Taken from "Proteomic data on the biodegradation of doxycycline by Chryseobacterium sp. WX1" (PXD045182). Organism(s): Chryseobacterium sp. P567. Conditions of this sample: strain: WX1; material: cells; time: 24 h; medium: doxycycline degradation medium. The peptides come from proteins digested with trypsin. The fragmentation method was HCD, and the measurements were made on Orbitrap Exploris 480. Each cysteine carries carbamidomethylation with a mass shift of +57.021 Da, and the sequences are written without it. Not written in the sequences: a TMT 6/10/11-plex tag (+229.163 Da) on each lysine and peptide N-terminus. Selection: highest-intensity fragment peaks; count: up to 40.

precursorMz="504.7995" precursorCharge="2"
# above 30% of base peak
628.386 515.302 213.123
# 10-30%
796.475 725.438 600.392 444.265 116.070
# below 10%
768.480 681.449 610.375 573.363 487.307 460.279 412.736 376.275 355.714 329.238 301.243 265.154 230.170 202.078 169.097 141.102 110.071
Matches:
1. VDAIPAPP: firm, 99%
Formula: C44[13C]4H78N9[15N]O13
Calculated monoisotopic mass: 1007.5854 Da
Error: -1.0 ppm
Explained intensity: 93%
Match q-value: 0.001
Neutral mass: 1007.584 Da
Termini: one end was not made by the enzyme
Fragment matches:
116.070,y1
141.102,internal-PA-CO
169.097,internal-PA
213.123,y2
230.170,intact tag
301.243,a1
329.238,b1
444.265,b2
487.307,a3
515.302,b3
600.392,a4
610.375,b4-H2O
628.386,b4
725.438,b5
768.480,a6
796.475,b6